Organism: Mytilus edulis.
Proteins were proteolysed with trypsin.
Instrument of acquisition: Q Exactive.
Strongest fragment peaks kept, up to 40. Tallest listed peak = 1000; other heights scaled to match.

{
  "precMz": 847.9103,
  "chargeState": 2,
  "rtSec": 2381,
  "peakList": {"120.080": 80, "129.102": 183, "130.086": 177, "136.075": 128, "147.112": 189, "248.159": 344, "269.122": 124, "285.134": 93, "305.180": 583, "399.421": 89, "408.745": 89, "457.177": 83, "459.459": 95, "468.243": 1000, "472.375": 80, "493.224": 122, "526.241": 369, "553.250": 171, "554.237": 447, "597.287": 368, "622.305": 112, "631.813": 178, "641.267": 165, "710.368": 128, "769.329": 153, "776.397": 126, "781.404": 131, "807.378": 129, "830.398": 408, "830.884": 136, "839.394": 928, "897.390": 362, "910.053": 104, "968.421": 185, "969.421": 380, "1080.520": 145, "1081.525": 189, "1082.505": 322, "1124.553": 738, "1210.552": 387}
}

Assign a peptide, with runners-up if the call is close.
QGTFHSQQAIEYGTK
Match probability: 99%

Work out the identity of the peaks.
120.080 → Imm-F
129.102 → y1-H2O
130.086 → y1-NH3
136.075 → Imm-Y
147.112 → y1
248.159 → y2
269.122 → b3-H2O
285.134 → int FH
305.180 → y3
468.243 → y4
493.224 → b9++
553.250 → b5-H2O
554.237 → b5-NH3
597.287 → y5
622.305 → y11-H2O++
641.267 → b6-NH3
710.368 → y6
769.329 → b7-NH3
781.404 → y7
839.394 → precursor-NH3++
968.421 → b9-NH3
1080.520 → b10-H2O
1081.525 → b10-H2O isotope
1124.553 → y10
1210.552 → b11-NH3

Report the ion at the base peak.
mz=468.243; ion=y4; description=the last 4 residues (YGTK), charge 1+

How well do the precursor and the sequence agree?
From the calculated m/z, 847.9103, an error of 0.0 ppm follows.

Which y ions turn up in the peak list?
y1, y2, y3, y4, y5, y6, y7 and y10.

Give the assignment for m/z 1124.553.
Assignment for m/z 1124.553: y10, i.e. the last 10 residues (SQQAIEYGTK), charge 1+.